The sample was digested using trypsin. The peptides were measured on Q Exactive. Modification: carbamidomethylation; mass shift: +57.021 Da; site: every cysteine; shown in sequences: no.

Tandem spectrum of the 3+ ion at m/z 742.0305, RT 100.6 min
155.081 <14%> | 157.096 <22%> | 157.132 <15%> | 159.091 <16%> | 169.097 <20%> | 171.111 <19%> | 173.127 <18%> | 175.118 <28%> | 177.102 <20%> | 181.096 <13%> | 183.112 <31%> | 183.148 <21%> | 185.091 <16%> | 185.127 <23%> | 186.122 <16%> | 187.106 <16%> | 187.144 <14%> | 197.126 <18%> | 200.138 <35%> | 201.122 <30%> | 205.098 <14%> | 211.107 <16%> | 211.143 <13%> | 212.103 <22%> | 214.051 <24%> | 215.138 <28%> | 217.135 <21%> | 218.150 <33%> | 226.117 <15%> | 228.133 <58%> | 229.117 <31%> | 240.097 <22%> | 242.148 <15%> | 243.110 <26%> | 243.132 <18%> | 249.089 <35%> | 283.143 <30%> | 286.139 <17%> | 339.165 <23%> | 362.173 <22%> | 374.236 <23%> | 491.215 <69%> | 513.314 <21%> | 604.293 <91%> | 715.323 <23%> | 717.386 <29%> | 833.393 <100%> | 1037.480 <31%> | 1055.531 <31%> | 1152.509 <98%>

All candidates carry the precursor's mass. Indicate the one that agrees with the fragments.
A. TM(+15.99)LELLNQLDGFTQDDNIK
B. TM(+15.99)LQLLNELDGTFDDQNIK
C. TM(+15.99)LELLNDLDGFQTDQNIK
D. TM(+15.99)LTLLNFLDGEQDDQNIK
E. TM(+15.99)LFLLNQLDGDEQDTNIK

TM(+15.99)LELLNQLDGFTQDDNIK, listed as A. Count of matched b and y ions: 9 for A, 5 for B, 6 for C, 3 for D and 3 for E.

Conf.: high, 99%
Peaks accounted for:
| m/z | ion |
|---|---|
| 833.393 | y7 |
| 1152.509 | y10 |
| 604.293 | b5 |
| 491.215 | b4 |
| 249.089 | b2 |
| 1055.531 | b9-NH3 |
| 1037.480 | y9 |
| 717.386 | b6 |
| 715.323 | y6-NH3 |
| 374.236 | y3 |
| 362.173 | b3 |
| 286.139 | int LDG |
| 185.091 | b2-CH4SO |